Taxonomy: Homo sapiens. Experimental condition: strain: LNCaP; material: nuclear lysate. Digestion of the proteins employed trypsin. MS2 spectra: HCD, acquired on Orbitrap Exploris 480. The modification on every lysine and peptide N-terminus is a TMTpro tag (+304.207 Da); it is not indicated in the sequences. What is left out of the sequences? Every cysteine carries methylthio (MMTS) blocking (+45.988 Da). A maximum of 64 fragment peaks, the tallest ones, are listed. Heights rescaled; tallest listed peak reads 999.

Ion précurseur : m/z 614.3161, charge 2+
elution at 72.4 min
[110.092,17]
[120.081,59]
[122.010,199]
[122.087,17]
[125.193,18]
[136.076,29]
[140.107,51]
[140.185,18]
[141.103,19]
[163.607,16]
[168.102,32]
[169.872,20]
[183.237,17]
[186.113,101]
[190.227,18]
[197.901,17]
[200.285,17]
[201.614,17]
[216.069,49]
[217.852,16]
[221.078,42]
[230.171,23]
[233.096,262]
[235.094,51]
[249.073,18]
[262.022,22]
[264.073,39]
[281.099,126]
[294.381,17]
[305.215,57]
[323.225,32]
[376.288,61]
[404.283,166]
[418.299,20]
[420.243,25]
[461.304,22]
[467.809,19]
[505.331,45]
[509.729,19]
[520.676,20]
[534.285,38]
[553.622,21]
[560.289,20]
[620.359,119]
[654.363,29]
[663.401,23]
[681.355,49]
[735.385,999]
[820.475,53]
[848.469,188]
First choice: VTDDLVCL
Conf.: confident, 98%
Molecular formula: C46[13C]7H91N9[15N]2O17S2; Monoisotopic mass: 1226.6211 Da; Error: -2.8 ppm; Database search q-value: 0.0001; Protein: Signal recognition particle 9 kDa protein (SRP9, P49458); Residues: 42-49; Organism: Homo sapiens; Cleavage: one end was not made by the enzyme; Stretches of unproven order: C7-L8
Fragment assignments:
221.078 → internal-VC-CO
249.073 → internal-VC
281.099 → y(2)
305.215 → cleaved tag
376.288 → a(1)
404.283 → b(1)
505.331 → b(2)
620.359 → b(3)
735.385 → b(4)
820.475 → a(5)
848.469 → b(5)